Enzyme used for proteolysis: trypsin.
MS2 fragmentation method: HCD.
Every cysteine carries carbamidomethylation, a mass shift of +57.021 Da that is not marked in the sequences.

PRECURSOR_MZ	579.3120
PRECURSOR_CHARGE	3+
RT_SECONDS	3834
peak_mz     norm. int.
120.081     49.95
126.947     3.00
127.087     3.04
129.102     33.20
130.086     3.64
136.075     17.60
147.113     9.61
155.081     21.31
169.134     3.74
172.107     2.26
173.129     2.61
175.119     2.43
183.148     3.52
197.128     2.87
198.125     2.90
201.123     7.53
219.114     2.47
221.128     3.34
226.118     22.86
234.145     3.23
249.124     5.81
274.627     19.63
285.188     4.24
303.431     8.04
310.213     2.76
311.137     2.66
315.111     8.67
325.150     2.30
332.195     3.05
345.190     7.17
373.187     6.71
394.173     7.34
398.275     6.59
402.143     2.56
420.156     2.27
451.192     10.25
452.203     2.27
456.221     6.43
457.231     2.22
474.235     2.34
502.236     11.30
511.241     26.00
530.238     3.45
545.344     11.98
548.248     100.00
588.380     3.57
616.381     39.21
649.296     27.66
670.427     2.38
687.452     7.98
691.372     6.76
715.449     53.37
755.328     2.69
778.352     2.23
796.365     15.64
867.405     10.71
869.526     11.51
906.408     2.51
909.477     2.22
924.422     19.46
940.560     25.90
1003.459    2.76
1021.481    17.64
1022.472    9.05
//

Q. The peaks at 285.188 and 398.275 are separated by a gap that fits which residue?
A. The match is leucine or isoleucine (L/I): gap 113.087, residue mass 113.084.

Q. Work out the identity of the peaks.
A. 147.113 is y1, 234.145 is y2, 394.173 is y3, 451.192 is y4, 548.248 is y5, 274.627 is y5++, 649.296 is y6, 325.150 is y6++, 796.365 is y7, 867.405 is y8, 924.422 is y9, 1021.481 is y10, 511.241 is y10++, 285.188 is b3, 398.275 is b4, 545.344 is b5, 616.381 is b6, 715.449 is b7, 869.526 is b9, 940.560 is b10, 129.102 is y1-H2O, 130.086 is y1-NH3, 530.238 is y5-H2O, 778.352 is y7-H2O, 906.408 is y9-H2O, 1003.459 is y10-H2O, 502.236 is y10-H2O++, 687.452 is a7, 127.087 is internal PG-CO, 155.081 is internal PG, 169.134 is internal VP-CO, 197.128 is internal VP, 219.114 is internal FA, 221.128 is internal FT-CO, 226.118 is internal PGA, 249.124 is internal FT, 315.111 is internal PGC, 332.195 is internal LFA, 373.187 is internal PGAF, 402.143 is internal PGCS, 474.235 is internal PGAFT, 120.081 is imm F

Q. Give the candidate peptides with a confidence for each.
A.
* KGVLFAVPGAFTPGCSK (very high, 99%)

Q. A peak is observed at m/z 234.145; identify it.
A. m/z 234.145 is labelled y2, which refers to the last 2 residues (SK), charge 1+.